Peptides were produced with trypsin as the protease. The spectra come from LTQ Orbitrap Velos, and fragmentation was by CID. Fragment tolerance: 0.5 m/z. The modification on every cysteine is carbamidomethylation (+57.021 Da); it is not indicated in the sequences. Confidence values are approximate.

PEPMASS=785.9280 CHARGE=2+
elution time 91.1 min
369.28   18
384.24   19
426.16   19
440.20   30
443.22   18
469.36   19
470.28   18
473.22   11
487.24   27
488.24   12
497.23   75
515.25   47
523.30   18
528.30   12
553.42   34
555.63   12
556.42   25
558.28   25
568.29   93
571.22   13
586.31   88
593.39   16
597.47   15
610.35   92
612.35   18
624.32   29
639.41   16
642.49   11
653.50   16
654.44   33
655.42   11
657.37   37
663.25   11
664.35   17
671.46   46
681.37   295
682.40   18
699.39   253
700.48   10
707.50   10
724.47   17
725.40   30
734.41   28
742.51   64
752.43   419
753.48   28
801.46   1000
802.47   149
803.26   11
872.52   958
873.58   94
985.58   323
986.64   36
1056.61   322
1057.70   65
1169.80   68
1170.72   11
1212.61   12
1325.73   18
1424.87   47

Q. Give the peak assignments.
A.
801.46 → y7
872.52 → y8
985.58 → y9
1056.61 → y10
1169.80 → y11
515.25 → b5
586.31 → b6
699.39 → b7
1212.61 → b12
1325.73 → b13
497.23 → b5-H2O
568.29 → b6-H2O
681.37 → b7-H2O
752.43 → b8-H2O
487.24 → a5
558.28 → a6
671.46 → a7
742.51 → a8
682.40 → b7-H2O+i
700.48 → b7+i
753.48 → b8-H2O+i
802.47 → y7+i
873.58 → y8+i
986.64 → y9+i
1057.70 → y10+i
1170.72 → y11+i

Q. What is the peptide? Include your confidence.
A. GASWLALAPTDEIVK
Estimated confidence: 99%
Lower-ranked matches: n/a

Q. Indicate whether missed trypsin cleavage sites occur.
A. There are none.

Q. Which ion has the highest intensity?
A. It is y7 at m/z 801.46: the last 7 residues (PTDEIVK), charge 1+.

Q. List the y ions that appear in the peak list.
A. y7, y8, y9, y10 and y11.

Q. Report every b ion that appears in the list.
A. b5, b6, b7, b12 and b13.